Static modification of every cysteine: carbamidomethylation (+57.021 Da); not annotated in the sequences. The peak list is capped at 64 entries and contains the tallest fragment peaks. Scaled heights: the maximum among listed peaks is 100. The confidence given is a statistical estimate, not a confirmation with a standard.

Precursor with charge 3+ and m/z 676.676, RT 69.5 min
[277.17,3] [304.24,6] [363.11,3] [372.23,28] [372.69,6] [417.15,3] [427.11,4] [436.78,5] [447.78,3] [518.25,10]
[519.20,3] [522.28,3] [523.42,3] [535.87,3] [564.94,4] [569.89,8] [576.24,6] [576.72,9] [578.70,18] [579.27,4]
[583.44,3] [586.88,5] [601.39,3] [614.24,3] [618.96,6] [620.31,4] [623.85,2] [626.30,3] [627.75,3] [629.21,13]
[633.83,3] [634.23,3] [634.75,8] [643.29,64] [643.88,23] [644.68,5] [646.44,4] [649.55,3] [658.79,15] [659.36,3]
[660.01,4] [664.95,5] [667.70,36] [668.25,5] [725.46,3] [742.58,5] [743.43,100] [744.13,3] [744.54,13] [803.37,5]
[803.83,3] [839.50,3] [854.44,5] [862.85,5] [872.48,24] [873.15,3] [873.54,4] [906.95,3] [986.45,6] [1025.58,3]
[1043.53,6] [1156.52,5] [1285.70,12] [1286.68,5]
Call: LRETLEDEGLEPQTIER - firm
Matched intensity: 49%
Backbone bonds with an ion: 8 of 16
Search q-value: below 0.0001
Protein: CWF21 domain-containing protein (AB1Y20_021034, A0AB34JK63)
Residues: 71-87
Organism: Prymnesium parvum
Annotated peaks: y2 (304.24), y7++ (436.78), y4 (518.25), y4 13C (519.20), b10-H2O++ (569.89), b10++ (578.70), b11++ (643.29), y5 (646.44), b6 (742.58), y6 (743.43), b7-H2O (839.50), y7 (872.48), b8 (986.45), b9 (1043.53), b10 (1156.52), b11 (1285.70)

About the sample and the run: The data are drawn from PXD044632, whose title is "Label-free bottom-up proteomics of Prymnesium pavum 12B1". The sample was obtained from Prymnesium parvum. The sample: strain: 12B1; material: lyophilized cell pellet; extract: tryptic peptides (urea/SDS lysate). The sample was digested using trypsin. Spectra were recorded on Orbitrap Fusion using CID fragmentation. The fragment scans are low resolution (about ±0.5 m/z).